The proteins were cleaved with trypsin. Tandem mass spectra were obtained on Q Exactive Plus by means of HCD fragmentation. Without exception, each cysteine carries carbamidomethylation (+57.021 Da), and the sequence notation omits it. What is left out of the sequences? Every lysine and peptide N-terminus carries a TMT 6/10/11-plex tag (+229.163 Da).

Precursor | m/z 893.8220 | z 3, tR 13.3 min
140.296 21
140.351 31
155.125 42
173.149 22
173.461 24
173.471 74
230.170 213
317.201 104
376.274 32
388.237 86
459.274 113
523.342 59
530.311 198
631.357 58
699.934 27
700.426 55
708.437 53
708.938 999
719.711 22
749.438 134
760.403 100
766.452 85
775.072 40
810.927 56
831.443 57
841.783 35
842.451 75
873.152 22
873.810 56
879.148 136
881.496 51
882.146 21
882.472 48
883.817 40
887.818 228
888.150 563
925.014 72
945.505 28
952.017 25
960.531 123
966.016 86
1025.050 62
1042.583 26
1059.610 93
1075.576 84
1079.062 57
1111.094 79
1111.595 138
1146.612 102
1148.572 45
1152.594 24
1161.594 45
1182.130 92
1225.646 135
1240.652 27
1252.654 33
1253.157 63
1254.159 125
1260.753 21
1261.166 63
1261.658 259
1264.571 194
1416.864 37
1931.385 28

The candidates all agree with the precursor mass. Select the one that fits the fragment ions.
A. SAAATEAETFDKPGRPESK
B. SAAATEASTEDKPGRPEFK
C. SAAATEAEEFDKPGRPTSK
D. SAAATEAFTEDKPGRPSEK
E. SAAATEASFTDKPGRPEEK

Select B (SAAATEASTEDKPGRPEFK).

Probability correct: 0.99
Annotation:
376.274  y1
523.342  y2
749.438  y4
1059.610  y7
1416.864  y8
708.938  y8++
766.452  y9++
881.496  y11++
925.014  y12++
960.531  y13++
1025.050  y14++
1075.576  y15++
1111.094  y16++
1146.612  y17++
1182.130  y18++
317.201  b1
388.237  b2
459.274  b3
530.311  b4
631.357  b5
760.403  b6
831.443  b7
810.927  b12++
966.016  b15++
1079.062  b17++
1152.594  b18++
1042.583  y7-NH3
699.934  y8-H2O++
700.426  y8-NH3++
952.017  y13-NH3++
887.818  precursor-H2O+++
888.150  precursor-NH3+++
230.170  tag ion
1111.595  y16++ iso1